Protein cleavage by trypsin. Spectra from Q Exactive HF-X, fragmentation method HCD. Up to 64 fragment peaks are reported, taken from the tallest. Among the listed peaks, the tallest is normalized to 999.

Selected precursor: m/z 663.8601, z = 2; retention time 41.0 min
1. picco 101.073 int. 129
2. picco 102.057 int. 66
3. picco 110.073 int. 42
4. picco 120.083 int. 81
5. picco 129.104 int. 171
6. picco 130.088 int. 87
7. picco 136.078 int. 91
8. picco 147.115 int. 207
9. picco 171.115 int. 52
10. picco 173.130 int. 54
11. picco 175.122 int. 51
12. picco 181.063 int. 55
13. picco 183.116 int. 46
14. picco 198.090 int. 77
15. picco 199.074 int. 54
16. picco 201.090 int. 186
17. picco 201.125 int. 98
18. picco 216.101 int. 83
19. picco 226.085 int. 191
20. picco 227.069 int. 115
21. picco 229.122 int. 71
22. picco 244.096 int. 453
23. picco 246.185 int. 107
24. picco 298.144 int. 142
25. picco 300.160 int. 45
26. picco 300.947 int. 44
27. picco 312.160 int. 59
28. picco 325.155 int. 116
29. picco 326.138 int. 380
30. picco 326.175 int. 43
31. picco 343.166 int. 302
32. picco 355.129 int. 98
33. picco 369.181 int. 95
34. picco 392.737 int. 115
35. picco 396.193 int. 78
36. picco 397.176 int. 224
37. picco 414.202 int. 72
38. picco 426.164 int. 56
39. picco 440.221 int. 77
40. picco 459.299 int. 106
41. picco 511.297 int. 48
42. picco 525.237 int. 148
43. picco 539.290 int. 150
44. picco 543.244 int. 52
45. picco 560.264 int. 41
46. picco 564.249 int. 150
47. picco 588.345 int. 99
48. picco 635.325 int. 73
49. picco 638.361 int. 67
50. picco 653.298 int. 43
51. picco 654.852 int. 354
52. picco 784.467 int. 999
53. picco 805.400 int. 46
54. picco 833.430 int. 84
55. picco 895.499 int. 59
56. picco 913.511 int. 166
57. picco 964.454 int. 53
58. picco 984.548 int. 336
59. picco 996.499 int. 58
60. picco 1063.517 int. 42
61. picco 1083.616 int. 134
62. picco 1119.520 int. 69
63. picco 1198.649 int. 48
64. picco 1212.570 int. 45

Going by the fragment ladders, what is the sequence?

The precursor ion at m/z 663.8601 carries charge 2+, so its neutral mass is 1325.706 Da.

From the C-terminus, the y series, with water plus one proton (19.018) as its origin:
y1 147.115: +128.097 = K
y2 246.185: +99.070 = V
y4 459.299: +213.114 = a mass that would fit G + R, or N + V
y5 588.345: +129.046 = E
y7 784.467: +196.122 = a mass that would fit P + V
y8 913.511: +129.044 = E
y9 984.548: +71.037 = A
y10 1083.616: +99.068 = V
y11 1198.649: +115.033 = D
Subtract the last y ion from the whole peptide (MH+): 128.06 = Q

From the N-terminus, the b series, with one proton (1.007) as its origin:
b2 244.096: +243.089 = a mass that would fit D + Q, or E + N, or G + W
b3 343.166: +99.070 = V
b4 414.202: +71.036 = A
b5 543.244: +129.042 = E

Combined: QDVAE<196.122>E<213.114>VK. These steps give only the mass of each gap.

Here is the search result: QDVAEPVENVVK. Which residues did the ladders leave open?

196.122: PV, 196.121 by calculation
213.114: NV, 213.111 by calculation
The peptide's calculated mass is 1325.683 Da.

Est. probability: 99%
Fragment matches:
y7	784.47
b2	244.10
b3-17	326.14
precursor-18^2	654.85
y9	984.55
b3	343.17
b4-17	397.18
y1	147.12
b2-18	226.09
int. AE	201.09
y1-18	129.10
y8	913.51
int. PVENV	539.29
b5-18	525.24
int. AEP	298.14
y10	1083.62
a1	101.07
b3-18	325.16
y7^2	392.74
b2-17	227.07
y2	246.19
y4	459.30
y5	588.35
int. VE-28	201.13
y1-17	130.09
a2	216.10
b4-18	396.19
int. PVEN	440.22
b4	414.20
int. VE	229.12
int. PVENVV	638.36
Imm-E	102.06
y8-18	895.50
b9-18	964.45
int. VA	171.12
b5	543.24
y11	1198.65
int. VAE	300.16
int. EPV	326.18
b10-18	1063.52